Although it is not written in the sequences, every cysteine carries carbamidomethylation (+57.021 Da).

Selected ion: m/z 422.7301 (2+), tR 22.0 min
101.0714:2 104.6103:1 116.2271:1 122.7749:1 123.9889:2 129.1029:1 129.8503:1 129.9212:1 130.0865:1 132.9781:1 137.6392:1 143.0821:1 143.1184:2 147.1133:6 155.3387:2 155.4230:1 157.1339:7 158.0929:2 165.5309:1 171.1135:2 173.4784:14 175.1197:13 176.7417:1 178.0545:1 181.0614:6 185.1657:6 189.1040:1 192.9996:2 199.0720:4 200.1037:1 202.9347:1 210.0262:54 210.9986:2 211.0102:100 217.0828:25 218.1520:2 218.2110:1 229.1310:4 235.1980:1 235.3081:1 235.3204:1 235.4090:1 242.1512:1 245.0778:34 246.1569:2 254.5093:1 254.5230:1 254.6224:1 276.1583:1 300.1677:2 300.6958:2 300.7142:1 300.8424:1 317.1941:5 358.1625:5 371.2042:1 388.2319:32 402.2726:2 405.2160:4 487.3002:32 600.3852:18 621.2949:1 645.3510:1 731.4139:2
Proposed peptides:
  DELVAAAR | high
Chemical formula: C35H61N11O13
Calculated mass: 843.4450 Da
Error: +0.7 ppm
Backbone bonds with an ion: 6 of 7
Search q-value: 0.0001
Source protein: Orotate phosphoribosyltransferase (pyrE, Q727B2)
Protein's organism: Nitratidesulfovibrio vulgaris
Matched peaks:
mz,ion
143.0821,internal-AA
143.1184,internal-VA-CO
158.0929,y1-NH3
171.1135,internal-VA
175.1197,y1
217.0828,a2
229.1310,y2-NH3
242.1512,internal-VAA
245.0778,b2
246.1569,y2
300.1677,y3-NH3
300.6958,y6++
317.1941,y3
358.1625,b3
371.2042,y4-NH3
388.2319,y4
487.3002,y5
600.3852,y6

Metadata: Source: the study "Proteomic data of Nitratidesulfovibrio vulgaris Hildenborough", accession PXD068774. Source organism: Nitratidesulfovibrio vulgaris str. Hildenborough. Conditions of this sample: strain: Hildenborough DSM 644; material: whole cell pellet; treatment: no sulfamethoxazole; dose: 0 µM; medium: hydrogen, acetate, sulfate; time: day 31, late stationary phase; extract: tryptic digest of crude extract. enzyme=trypsin. Instrument: Orbitrap Fusion (fragmentation by HCD).